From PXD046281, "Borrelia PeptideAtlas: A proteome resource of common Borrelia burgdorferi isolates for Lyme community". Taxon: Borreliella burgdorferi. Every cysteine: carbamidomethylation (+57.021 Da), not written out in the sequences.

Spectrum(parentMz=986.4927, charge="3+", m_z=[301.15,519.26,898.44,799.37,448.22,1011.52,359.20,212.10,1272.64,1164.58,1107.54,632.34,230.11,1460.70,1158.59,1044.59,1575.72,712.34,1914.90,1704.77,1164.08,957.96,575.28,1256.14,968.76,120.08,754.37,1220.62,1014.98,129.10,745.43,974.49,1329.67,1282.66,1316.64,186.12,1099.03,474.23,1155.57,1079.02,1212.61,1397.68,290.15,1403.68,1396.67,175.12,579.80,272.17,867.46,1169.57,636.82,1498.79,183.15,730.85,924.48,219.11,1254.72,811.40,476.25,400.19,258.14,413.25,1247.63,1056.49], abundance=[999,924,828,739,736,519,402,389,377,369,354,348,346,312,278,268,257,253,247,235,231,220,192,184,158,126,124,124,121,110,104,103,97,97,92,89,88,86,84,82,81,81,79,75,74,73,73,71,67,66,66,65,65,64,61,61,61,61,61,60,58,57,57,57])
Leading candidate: (ac)-SVAFAIIGKNPIEDGMNFIVSHTDSPR 90%
Formula: C131H205N35O41S
Mass error: -6.4 ppm
Peaks accounted for: [(175.12, "y1"), (272.17, "y2"), (359.20, "y3"), (474.23, "y4"), (575.28, "y5"), (712.34, "y6"), (799.37, "y7"), (400.19, "y7++"), (898.44, "y8"), (1011.52, "y9"), (1158.59, "y10"), (579.80, "y10++"), (1272.64, "y11"), (636.82, "y11++"), (1403.68, "y12"), (1460.70, "y13"), (730.85, "y13++"), (1575.72, "y14"), (1704.77, "y15"), (1914.90, "y17"), (957.96, "y17++"), (1014.98, "y18++"), (1079.02, "y19++"), (1107.54, "y20++"), (1164.08, "y21++"), (1220.62, "y22++"), (1256.14, "y23++"), (1329.67, "y24++"), (1099.03, "y20-NH3++"), (1155.57, "y21-NH3++"), (1247.63, "y23-NH3++"), (186.12, "GK internal"), (212.10, "NP internal"), (219.11, "AF internal"), (290.15, "AFA internal"), (413.25, "IGKN internal"), (120.08, "F immonium"), (1164.58, "y21++ iso1")]